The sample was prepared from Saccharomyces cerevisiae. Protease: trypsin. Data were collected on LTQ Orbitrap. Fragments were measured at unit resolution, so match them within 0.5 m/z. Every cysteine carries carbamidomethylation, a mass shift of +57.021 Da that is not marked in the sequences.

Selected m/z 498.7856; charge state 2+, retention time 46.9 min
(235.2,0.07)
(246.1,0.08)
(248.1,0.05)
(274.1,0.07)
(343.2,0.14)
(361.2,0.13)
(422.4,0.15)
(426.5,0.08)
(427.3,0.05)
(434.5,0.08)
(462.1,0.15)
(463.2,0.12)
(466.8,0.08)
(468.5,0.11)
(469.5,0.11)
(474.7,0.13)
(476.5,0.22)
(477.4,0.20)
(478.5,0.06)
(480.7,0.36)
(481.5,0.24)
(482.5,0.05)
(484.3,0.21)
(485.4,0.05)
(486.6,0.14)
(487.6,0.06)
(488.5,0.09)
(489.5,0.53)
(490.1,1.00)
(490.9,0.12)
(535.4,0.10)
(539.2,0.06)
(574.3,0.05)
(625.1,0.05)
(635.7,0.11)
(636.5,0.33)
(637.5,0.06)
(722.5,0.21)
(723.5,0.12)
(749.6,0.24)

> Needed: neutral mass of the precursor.
Computed: 995.557 Da. Method: (m/z − 1.00728) × 2.

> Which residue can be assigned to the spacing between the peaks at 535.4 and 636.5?
Gap 101.1: threonine (T), residue mass 101.0.

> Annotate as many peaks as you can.
  248.1 b2
  343.2 b3-18
  361.2 b3
  422.4 y3
  462.1 b4
  490.1 precursor-18(2+)
  535.4 y4
  636.5 y5
  637.5 y5 M+1
  749.6 y6

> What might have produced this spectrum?
CSITIQLR[+6.0201] [95%]

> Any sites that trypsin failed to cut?
None.

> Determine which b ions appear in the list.
b2, b3 and b4.